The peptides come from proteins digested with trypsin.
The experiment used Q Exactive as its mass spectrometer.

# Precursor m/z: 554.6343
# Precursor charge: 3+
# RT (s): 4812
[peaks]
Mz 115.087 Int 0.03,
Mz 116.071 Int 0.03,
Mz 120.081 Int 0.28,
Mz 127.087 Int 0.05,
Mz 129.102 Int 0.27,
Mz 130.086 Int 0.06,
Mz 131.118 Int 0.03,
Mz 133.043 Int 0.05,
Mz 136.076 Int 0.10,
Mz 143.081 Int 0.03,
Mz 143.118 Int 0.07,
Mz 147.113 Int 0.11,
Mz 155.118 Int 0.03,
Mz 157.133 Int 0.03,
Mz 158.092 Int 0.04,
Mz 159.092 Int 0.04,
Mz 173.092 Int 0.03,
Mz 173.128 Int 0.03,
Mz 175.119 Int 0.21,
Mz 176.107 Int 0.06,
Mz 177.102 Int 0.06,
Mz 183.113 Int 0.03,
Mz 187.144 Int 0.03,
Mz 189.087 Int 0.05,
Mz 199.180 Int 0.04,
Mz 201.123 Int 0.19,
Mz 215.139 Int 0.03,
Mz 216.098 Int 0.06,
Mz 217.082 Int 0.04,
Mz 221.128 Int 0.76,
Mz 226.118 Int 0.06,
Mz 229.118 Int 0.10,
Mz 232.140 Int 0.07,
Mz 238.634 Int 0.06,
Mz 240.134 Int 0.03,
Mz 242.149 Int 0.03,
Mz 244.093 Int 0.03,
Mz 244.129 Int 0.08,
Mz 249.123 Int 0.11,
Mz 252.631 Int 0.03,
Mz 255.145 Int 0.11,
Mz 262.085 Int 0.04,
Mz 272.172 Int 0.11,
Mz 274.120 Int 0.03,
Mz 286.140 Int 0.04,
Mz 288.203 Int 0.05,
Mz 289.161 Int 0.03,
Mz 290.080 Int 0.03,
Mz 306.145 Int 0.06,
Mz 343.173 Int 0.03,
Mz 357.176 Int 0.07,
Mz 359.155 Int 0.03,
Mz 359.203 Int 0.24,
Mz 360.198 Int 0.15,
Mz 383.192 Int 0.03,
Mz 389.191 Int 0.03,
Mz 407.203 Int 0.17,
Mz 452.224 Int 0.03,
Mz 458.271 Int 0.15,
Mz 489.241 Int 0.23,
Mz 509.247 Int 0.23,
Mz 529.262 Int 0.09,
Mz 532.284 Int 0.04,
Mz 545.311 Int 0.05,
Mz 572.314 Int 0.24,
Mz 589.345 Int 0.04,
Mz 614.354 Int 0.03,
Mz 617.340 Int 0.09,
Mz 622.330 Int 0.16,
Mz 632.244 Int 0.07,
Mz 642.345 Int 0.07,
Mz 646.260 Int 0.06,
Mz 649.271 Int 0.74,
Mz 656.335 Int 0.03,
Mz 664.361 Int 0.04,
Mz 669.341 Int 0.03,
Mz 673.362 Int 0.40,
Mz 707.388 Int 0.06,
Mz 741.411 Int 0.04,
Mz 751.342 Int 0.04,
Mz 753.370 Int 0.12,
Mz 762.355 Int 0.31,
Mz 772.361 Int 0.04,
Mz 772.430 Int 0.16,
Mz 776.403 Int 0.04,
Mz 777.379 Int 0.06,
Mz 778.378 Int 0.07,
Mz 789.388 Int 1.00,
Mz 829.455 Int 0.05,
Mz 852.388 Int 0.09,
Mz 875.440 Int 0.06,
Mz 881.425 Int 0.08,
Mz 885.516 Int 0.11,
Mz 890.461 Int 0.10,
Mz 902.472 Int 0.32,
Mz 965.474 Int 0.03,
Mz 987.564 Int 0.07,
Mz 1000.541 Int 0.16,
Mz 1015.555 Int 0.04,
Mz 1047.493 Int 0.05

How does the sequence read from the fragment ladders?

A neutral mass of 1660.881 Da follows from the precursor at m/z 554.6343 with charge 3+.

y-ion series, C-terminus onward, starting at 19.018 (water plus a proton):
y1 175.119: +156.101 = R
y2 272.172: +97.053 = P
y3 359.203: +87.031 = S
y4 458.271: +99.068 = V
y5 572.314: +114.043 = N
y6 673.362: +101.048 = T
y7 772.430: +99.068 = V
y8 885.516: +113.086 = L/I
y9 1000.541: +115.025 = D
Subtracting the last y ion from MH+: 661.35 = an open gap

Starting from a proton (1.007), the b series reads from the N-terminus:
b2 249.123: +248.116 = a gap that may be F + T (this step gives no order)
b3 306.145: +57.022 = G
b 777.379: +471.234 = an open gap
b 890.461: +113.082 = L/I

b 306.145 plus y 1000.541 differs from the neutral mass plus two protons by 356.21 = an open gap

From these steps alone: <gap 248.116>G<gap 356.21>DLVTNVSPR. I and L are not distinguished.

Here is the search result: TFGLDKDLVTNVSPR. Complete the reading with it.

- TF: calculated 248.116, observed 248.116
- LDK: calculated 356.206, observed 356.21
The whole peptide comes to 1660.878 Da, against 1660.881 measured.

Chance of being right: 0.99
Ions assigned: {"y1": 175.119, "y2": 272.172, "y3": 359.203, "y4": 458.271, "y5": 572.314, "y6": 673.362, "y7": 772.430, "y8": 885.516, "y9": 1000.541, "y11²⁺": 622.330, "y13²⁺": 707.388, "b2": 249.123, "b3": 306.145, "b7": 777.379, "b7²⁺": 389.191, "b8": 890.461, "y1-NH3": 158.092, "y2-NH3": 255.145, "y6-NH3": 656.335, "a2": 221.128, "internal GLD": 286.140, "internal DKD": 359.155, "F immonium": 120.081}
Probably co-isolated: RYSPLGDLLC[+57.0215]EQGR/3 at m/z 555.28, with y2 232.140, y3 360.198, b3 407.203, y4 489.241, b5 617.340, y5 649.271, y6 762.355, b7 789.388, y7 875.440, b8 902.472, b9 1015.555, y9 1047.493